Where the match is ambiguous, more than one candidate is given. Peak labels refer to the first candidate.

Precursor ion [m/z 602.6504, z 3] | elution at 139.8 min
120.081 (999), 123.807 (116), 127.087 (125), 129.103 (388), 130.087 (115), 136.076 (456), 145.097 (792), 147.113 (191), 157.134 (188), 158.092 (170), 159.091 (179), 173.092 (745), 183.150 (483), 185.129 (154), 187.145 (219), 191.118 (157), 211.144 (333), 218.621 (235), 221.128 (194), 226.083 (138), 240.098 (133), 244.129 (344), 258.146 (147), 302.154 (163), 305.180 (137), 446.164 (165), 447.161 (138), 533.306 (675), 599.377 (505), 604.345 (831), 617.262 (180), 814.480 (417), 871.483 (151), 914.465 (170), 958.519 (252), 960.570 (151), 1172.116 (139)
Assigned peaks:
533.306  y_5
604.345  y_6 +A
814.480  y_8 +PL
871.483  y_9 +G
958.519  y_10 +S
158.092  y_1-NH3
258.146  y_5-H2O++
226.083  b_2-H2O
446.164  b_4-H2O
617.262  b_6-NH3
136.076  imm Y
Rank 1: ENYGVAITSGPLAGLTSR (very likely, 90%)
Elemental formula: C78H128N22O27
Calculated monoisotopic mass: 1804.9319 Da
Precursor mass error: -1.4 ppm
Bond coverage: 5 of 17
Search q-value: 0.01
Protein match: Thiol peroxidase (tpx, B4EWJ8)
Residues: 116-133

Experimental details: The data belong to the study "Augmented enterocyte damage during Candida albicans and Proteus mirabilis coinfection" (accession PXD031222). Species in the dataset: Candida albicans and Proteus mirabilis HI4320. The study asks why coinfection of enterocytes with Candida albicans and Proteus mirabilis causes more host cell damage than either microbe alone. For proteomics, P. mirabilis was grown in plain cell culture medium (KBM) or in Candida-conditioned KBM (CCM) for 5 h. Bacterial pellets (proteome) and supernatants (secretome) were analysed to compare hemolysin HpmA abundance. Experimental condition: strain: HI4320; medium: KBM cell culture medium; treatment: none (unconditioned medium); time: 5 h. Peptides were produced with trypsin as the protease. Acquired on Q Exactive HF.